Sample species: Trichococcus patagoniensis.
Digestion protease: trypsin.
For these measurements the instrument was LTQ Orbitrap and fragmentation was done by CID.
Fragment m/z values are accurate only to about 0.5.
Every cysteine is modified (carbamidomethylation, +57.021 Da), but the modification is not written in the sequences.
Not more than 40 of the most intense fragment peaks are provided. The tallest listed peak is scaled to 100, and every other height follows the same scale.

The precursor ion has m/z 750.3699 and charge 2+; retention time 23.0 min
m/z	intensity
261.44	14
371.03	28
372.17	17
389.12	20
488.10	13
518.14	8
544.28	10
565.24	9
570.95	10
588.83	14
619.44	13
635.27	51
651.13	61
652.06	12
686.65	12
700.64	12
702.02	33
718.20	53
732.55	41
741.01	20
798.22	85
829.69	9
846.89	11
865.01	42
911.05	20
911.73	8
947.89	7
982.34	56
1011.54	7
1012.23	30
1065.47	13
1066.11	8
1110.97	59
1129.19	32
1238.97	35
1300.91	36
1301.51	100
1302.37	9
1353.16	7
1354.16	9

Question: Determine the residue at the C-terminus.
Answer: K (lysine).

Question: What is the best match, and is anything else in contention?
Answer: VVGDM[Oxidation]ALYM[Oxidation]VQNK
Confidence in the match: 99%

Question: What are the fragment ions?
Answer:
y3+ +QNK	389.12
y4+ +V	488.10
y5+ +M[Oxidation]	635.27
y6+ +Y	798.22
y7+ +L	911.05
y8+ +A	982.34
y9+ +M[Oxidation]	1129.19
y9++	565.24
y11+ +GD	1301.51
y11++	651.13
y12++ +V	700.64
b4+	371.03
b5+ +M[Oxidation]	518.14
b7+ +AL	702.02
b8+ +Y	865.01
b9+ +M[Oxidation]	1012.23
b6-H2O+	570.95
precursor-H2O++	741.01
y11+ isotope	1302.37

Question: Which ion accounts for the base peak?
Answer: It is y11+ at m/z 1301.51: the last 11 residues (GDMALYMVQNK), charge 1+.